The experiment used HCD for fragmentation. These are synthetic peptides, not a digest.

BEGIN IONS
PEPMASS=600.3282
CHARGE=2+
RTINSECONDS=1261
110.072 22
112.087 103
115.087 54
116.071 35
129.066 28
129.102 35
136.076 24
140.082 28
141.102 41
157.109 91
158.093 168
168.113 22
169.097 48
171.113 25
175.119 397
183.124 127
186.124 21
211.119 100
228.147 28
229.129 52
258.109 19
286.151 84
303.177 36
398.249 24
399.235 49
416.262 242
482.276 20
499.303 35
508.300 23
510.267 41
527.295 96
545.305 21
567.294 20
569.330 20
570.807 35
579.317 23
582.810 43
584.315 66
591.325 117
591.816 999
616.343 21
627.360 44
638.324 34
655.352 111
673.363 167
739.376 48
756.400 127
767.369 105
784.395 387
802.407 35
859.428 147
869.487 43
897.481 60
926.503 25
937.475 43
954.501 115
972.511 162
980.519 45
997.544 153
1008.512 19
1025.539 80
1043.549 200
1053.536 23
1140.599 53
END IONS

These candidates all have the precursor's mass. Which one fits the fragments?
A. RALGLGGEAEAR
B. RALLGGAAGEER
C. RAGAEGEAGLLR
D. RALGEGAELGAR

Answer: D
Matches (b and y ions) = 9 for A, 6 for B, 5 for C and 19 for D.

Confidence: 99%
Explained peaks:
112.09 → imm R-NH3
129.07 → int GA
157.11 → y1-H2O
158.09 → y1-NH3
171.11 → int LG
175.12 → y1
211.12 → b2-NH3
228.15 → b2
229.13 → y2-NH3
258.11 → int EGA
286.15 → y3-NH3
303.18 → y3
398.25 → b4
399.24 → y4-NH3
416.26 → y4
510.27 → b5-NH3
527.30 → b5
545.31 → y5
567.29 → b6-NH3
584.32 → b6
591.33 → precursor-H2O++
591.82 → precursor-NH3++
616.34 → y6
627.36 → a7
638.32 → b7-NH3
655.35 → b7
673.36 → y7
756.40 → a8
767.37 → b8-NH3
784.40 → b8
802.41 → y8
859.43 → y9
869.49 → a9
897.48 → b9
926.50 → a10
937.48 → b10-NH3
954.50 → b10
972.51 → y10
997.54 → a11
1008.51 → b11-NH3
1025.54 → b11
1043.55 → y11